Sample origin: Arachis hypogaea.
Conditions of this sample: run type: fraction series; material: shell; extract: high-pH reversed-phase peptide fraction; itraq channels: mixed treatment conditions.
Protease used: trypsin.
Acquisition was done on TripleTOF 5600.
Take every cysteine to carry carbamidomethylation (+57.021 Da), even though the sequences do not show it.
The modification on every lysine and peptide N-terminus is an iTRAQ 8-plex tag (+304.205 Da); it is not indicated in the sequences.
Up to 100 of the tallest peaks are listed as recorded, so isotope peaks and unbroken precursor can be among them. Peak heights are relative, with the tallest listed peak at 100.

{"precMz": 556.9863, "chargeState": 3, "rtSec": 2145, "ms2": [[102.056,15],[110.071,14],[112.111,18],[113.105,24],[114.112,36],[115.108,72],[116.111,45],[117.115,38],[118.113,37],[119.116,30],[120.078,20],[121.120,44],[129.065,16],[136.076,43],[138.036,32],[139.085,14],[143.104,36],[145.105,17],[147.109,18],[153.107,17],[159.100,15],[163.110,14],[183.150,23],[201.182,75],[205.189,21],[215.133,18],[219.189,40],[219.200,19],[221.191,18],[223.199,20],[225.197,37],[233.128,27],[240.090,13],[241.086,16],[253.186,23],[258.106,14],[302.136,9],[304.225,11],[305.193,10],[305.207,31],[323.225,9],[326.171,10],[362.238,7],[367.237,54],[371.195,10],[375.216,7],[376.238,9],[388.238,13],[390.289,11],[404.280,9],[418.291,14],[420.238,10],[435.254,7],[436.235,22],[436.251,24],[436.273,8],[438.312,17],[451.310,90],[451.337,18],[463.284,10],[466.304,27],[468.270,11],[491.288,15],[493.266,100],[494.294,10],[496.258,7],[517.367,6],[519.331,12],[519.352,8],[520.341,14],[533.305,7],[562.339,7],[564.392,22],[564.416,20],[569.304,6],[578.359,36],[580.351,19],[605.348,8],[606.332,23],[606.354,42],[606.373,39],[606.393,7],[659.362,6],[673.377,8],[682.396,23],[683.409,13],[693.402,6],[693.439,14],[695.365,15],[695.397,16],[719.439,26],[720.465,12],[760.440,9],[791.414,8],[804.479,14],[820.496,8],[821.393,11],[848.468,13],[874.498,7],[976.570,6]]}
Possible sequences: {"MGIIEQELK": "high, 99%"}
Molecular formula: C60[13C]14H129N17[15N]2O21S
Theoretical neutral mass: 1667.9742 Da
Error: -22.2 ppm
Matched intensity: 38%
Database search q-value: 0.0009
From protein: 40S ribosomal protein (Ahy_A10g047548, A0A444X8I3)
Protein's organism: Arachis hypogaea
Observed mass: 1667.937 Da
Residues the ladder does not order: none
Annotated peaks: imm. E (102.056) | reporter ion (113.105) | reporter ion (114.112) | reporter ion (115.108) | reporter ion (116.111) | reporter ion (117.115) | reporter ion (118.113) | reporter ion (119.116) | reporter ion (121.120) | cleaved tag (305.207) | internal IEQ (371.195) | b1 (436.251) | y1 (451.310) | b2 (493.266) | y2 (564.392) | a3 (578.359) | y7-17^2 (580.351) | b3 (606.354) | y3 (693.439) | b4 (719.439) | y4-17 (804.479) | b5 (848.468) | b6 (976.570)